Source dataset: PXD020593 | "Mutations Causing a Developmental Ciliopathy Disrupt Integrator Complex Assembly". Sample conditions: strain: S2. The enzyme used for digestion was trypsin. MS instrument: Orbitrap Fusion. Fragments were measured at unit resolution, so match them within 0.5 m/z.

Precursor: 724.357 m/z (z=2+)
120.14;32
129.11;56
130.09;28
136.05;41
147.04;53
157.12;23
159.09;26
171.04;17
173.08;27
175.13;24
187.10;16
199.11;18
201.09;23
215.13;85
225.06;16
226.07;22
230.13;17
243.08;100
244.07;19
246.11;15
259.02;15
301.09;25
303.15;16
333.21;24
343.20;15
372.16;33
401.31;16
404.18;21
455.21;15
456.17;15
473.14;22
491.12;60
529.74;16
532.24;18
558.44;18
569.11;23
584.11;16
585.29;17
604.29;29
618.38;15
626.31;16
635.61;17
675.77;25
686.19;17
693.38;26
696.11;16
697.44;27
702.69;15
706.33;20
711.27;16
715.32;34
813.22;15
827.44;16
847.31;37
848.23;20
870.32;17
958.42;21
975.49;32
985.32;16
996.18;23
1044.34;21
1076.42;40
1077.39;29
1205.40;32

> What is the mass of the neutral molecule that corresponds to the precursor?
1446.699 Da, from (m/z − 1.00728) × 2.

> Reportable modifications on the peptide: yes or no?
No.

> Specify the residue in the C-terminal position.
That is lysine (K).

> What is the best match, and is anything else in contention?
LEETQNELSAWK (high)

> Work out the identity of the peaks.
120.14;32 ?
129.11;56 y1-H2O
130.09;28 ?
136.05;41 ?
147.04;53 y1
157.12;23 ?
159.09;26 imm. W
171.04;17 ?
173.08;27 ?
175.13;24 ?
187.10;16 ?
199.11;18 ?
201.09;23 ?
215.13;85 a2
225.06;16 b2-H2O
226.07;22 ?
230.13;17 ?
243.08;100 b2
244.07;19 ?
246.11;15 ?
259.02;15 ?
301.09;25 ?
303.15;16 ?
333.21;24 y2
343.20;15 ?
372.16;33 b3
401.31;16 ?
404.18;21 y3
455.21;15 b4-H2O
456.17;15 ?
473.14;22 b4
491.12;60 y4
529.74;16 ?
532.24;18 ?
558.44;18 ?
569.11;23 ?
584.11;16 b5-NH3
585.29;17 ?
604.29;29 y5
618.38;15 ?
626.31;16 ?
635.61;17 ?
675.77;25 ?
686.19;17 ?
693.38;26 ?
696.11;16 ?
697.44;27 ?
702.69;15 ?
706.33;20 ?
711.27;16 ?
715.32;34 ?
813.22;15 ?
827.44;16 ?
847.31;37 y7
848.23;20 y7 M+1
870.32;17 ?
958.42;21 y8-NH3
975.49;32 y8
985.32;16 ?
996.18;23 ?
1044.34;21 b9
1076.42;40 y9
1077.39;29 y9 M+1
1205.40;32 y10

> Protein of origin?
Pre-mRNA-splicing regulator female-lethal(2)D (fl(2)d, Q9Y091, Drosophila melanogaster), residues 198 to 209.

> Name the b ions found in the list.
b2, b3, b4 and b9.